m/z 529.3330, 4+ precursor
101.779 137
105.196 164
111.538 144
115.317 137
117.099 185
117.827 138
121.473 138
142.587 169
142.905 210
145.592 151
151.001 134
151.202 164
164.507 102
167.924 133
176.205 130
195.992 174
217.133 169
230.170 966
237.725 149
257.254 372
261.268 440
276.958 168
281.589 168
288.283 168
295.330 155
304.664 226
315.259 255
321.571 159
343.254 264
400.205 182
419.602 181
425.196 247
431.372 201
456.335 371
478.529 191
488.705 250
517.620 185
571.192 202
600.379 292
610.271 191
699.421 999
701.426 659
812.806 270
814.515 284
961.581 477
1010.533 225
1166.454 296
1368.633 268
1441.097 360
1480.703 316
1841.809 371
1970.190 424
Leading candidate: [TMT6plex]-ILAGDK[TMT6plex]PFITAQILR
Conf.: confident
PTMs: a TMT 6/10/11-plex tag on the N-terminus and a TMT 6/10/11-plex tag on K6 | Molecular formula: C93[13C]8H170N22[15N]2O24 | Calculated monoisotopic mass: 2113.3029 Da | Explained intensity: 34% | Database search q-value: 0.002 | Organism: Mytilus galloprovincialis | Measured neutral mass: 2113.303 Da
Identified fragments: 230.170 -> whole tag | 315.259 -> a1 | 343.254 -> b1 | 456.335 -> b2 | 600.379 -> y5 | 699.421 -> b5 | 701.426 -> y6 | 814.515 -> y7 | 961.581 -> y8

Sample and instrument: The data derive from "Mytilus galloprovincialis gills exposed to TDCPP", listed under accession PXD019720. The material is from Mytilus galloprovincialis. Sample conditions: run type: fraction series; material: gills; mixed conditions: control, solvent control (acetone) and TDCPP 10 µg/L at 7 and 28 days; extract: high pH reversed-phase peptide fraction; fraction: fraction 8. Digestion was done with trypsin. Measurements were performed with LTQ Orbitrap Elite as the instrument.